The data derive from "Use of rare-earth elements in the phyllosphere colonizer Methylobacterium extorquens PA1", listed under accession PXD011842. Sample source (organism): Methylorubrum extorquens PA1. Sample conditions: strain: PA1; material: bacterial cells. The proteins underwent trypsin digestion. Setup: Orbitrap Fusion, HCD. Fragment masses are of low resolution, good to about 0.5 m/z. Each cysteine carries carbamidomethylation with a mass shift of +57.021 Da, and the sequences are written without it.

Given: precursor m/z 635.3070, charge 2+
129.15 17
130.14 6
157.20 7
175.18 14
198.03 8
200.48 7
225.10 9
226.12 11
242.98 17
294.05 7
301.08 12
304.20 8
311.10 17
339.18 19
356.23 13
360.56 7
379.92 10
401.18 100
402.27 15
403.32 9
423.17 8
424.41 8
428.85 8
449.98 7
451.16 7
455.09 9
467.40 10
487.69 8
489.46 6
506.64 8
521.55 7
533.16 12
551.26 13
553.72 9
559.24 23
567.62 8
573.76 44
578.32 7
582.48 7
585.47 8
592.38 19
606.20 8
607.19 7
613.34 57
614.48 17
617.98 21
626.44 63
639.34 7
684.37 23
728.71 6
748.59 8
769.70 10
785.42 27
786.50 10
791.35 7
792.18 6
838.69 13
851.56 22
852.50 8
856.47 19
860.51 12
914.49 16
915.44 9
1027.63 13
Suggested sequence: QNLETAPDPER (almost certain, 99%)
Modifications: none
Formula: C52H84N16O21
Calculated monoisotopic mass: 1268.5997 Da
Error: -0.2 ppm
Matched intensity: 46%
Bond coverage: 8 of 10
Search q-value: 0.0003
Annotated peaks:
y1-18	157.20
y1	175.18
b2-18	225.10
b2-17	226.12
y2	304.20
b3-17	339.18
b3	356.23
y3	401.18
y3+i	402.27
y5	613.34
y5+i	614.48
precursor-18(2+)	626.44
b6-18	639.34
y6	684.37
y7	785.42
y7+i	786.50
y8	914.49
y8+i	915.44
y9	1027.63